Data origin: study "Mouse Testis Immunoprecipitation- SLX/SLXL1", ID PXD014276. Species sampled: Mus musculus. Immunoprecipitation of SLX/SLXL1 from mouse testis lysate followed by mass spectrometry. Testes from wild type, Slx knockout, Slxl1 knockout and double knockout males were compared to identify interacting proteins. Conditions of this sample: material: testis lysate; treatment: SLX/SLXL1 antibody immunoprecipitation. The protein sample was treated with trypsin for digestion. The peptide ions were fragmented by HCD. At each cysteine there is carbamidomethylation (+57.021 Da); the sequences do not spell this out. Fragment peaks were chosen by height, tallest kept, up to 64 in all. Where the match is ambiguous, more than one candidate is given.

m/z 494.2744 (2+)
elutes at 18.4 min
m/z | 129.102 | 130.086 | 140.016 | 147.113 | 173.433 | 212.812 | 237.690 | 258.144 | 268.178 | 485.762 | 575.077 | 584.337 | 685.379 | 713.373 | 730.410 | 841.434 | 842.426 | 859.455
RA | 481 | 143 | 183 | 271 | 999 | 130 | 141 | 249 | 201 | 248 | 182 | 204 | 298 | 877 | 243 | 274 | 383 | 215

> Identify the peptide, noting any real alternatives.
KRPAMEQK
Probability correct: 0.98
Other contenders: n/a

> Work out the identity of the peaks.
* 129.102 = y1-H2O
* 130.086 = y1-NH3
* 147.113 = y1
* 258.144 = y2-NH3
* 268.178 = b2-NH3
* 485.762 = prec-NH3²⁺
* 584.337 = b5
* 685.379 = a6
* 713.373 = b6
* 841.434 = b7
* 842.426 = y7-NH3
* 859.455 = y7

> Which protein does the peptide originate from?
TBC1 domain family, member 19 (Tbc1d19, Q8VDV7), residues 123 to 130.

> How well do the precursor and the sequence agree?
With a calculated m/z of 494.2738, the error comes to +1.1 ppm.

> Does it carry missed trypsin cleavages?
Yes, 1; the enzyme did not cut after K1.